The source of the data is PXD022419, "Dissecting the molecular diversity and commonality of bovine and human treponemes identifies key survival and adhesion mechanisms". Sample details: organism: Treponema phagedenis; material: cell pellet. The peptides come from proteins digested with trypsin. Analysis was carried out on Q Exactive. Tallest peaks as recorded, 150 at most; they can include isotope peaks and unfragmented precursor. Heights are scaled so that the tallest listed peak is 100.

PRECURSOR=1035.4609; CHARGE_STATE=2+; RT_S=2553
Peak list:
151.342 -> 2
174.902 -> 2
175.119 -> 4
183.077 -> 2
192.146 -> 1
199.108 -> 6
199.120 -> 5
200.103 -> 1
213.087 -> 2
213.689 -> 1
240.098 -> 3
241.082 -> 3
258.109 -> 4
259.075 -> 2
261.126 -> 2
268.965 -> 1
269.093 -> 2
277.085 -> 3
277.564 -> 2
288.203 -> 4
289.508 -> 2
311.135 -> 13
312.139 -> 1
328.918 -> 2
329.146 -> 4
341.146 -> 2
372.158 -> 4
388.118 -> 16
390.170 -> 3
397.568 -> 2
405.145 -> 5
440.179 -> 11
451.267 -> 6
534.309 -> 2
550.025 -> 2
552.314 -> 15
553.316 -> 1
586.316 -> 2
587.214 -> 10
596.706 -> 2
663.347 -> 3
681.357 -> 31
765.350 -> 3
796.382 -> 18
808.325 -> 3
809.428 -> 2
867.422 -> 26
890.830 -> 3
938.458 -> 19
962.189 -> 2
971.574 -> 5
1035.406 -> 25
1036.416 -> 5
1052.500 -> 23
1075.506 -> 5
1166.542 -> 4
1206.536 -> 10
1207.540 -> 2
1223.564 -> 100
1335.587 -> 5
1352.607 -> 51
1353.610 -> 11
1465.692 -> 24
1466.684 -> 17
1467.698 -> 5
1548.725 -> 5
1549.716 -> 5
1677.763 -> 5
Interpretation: EAQEM[Oxidation]LEGNNAADETYLR
Confidence: very likely, 95%
Modified residues: oxidation on M5
Chemical formula: C84H132N24O35S
Calculated mass: 2068.9008 Da
Intensity explained: 81%
Labelled peaks: 175.12 [y1] | 183.08 [b2-18] | 200.10 [int. AQ] | 240.10 [int. QE-18] | 258.11 [int. QE] | 259.08 [int. EM[Oxidation]-18] | 261.13 [int. M[Oxidation]L] | 277.09 [int. EM[Oxidation]] | 288.20 [y2] | 311.14 [b3-18] | 312.14 [b3-18+i] | 329.15 [b3] | 372.16 [int. EM[Oxidation]L-18] | 390.17 [int. EM[Oxidation]L] | 405.15 [int. QEM[Oxidation]] | 440.18 [b4-18] | 451.27 [y3] | 534.31 [y4-18] | 552.31 [y4] | 553.32 [y4+i] | 587.21 [b5-18] | 663.35 [y5-18] | 681.36 [y5] | 796.38 [y6] | 867.42 [y7] | 938.46 [y8] | 1052.50 [y9] | 1166.54 [y10] | 1206.54 [y11-17] | 1207.54 [y11-17+i] | 1223.56 [y11] | 1335.59 [y12-17] | 1352.61 [y12] | 1353.61 [y12+i] | 1465.69 [y13] | 1466.68 [y13+i] | 1467.70 [y13+2i] | 1548.73 [y14-64] | 1549.72 [y14-64+i] | 1677.76 [y15-64]